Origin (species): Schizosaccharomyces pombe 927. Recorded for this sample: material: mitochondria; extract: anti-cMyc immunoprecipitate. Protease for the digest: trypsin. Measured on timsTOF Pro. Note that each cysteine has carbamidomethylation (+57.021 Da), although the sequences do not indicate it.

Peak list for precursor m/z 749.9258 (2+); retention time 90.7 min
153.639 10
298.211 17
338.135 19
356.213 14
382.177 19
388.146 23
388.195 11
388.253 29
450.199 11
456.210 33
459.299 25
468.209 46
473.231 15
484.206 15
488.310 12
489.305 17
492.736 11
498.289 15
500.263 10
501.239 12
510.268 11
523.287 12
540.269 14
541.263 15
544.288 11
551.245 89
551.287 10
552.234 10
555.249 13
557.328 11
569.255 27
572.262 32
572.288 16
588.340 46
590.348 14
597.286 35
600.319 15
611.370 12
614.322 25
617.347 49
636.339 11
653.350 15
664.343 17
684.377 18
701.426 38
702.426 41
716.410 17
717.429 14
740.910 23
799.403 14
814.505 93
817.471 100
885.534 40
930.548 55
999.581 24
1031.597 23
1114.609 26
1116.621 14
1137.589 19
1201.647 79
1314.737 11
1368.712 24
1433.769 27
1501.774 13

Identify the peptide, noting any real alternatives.
IALSDNAIIEAALGK, probability 99%

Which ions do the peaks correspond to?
[(298.211, "b3+"), (388.146, "internal-SDNA"), (388.253, "y4+"), (459.299, "y5+"), (500.263, "b5+"), (588.340, "y6+"), (597.286, "b6-NH3+"), (614.322, "b6+"), (684.377, "y14-H2O++"), (701.426, "y7+"), (740.910, "precursor-H2O++"), (814.505, "y8+"), (885.534, "y9+"), (999.581, "y10+"), (1114.609, "y11+"), (1201.647, "y12+"), (1314.737, "y13+"), (1368.712, "y14-NH3+")]

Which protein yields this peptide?
Large ribosomal subunit protein uL30C (rpl701, O60143), residues 169 to 183.

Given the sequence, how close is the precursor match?
Taking 749.9274 as the calculated m/z, the error equals -2.1 ppm.